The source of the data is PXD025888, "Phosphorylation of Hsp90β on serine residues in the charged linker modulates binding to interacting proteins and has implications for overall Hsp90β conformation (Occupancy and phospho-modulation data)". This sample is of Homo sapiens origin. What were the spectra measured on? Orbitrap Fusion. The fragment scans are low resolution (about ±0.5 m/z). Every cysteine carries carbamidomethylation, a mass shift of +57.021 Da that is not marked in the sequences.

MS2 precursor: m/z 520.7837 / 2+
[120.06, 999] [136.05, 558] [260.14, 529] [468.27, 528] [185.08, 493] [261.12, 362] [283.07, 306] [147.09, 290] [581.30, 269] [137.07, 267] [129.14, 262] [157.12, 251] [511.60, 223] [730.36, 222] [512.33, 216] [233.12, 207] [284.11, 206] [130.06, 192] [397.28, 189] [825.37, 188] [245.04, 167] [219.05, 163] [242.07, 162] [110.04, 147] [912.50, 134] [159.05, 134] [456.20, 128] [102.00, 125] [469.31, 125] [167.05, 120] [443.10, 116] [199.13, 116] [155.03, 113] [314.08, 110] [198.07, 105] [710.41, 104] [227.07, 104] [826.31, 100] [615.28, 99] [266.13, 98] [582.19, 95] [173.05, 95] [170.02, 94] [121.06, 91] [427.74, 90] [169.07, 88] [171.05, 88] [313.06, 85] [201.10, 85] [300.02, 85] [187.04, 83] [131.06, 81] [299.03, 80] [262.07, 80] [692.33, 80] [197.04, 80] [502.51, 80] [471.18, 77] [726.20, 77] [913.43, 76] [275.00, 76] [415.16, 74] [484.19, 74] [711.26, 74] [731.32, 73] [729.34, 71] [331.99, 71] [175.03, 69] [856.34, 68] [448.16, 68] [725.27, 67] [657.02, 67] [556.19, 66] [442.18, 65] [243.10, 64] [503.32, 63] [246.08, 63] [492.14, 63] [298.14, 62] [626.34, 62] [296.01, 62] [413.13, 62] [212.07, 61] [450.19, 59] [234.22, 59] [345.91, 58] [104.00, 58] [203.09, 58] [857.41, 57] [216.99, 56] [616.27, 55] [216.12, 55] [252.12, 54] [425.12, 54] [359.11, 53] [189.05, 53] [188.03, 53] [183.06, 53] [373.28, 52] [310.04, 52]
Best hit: QSDELALVR(+10) - firm
Monoisotopic mass: 1039.5537 Da; Error: -0.9 ppm; Matched intensity: 29%; Backbone bonds with an ion: 8 of 8; Source protein: Ribosome-binding protein 1 (RRBP1, Q9P2E9); Species: Homo sapiens; Measured neutral mass: 1039.553 Da; Order taken from the database: none
Labelled peaks:
- y1-18, 167.05
- y1, 185.08
- b2-18, 198.07
- b2, 216.12
- y2-18, 266.13
- y2, 284.11
- b3-18, 313.06
- b3-17, 314.08
- y3, 397.28
- b4-18, 442.18
- b4-17, 443.10
- y4, 468.27
- y4 M+1, 469.31
- p-18^2, 511.60
- b5-17, 556.19
- y5, 581.30
- y5 M+1, 582.19
- b6-18, 626.34
- y6-18, 692.33
- y6, 710.41
- a7, 729.34
- y7, 825.37
- y7 M+1, 826.31
- b8, 856.34
- y8, 912.50
- y8 M+1, 913.43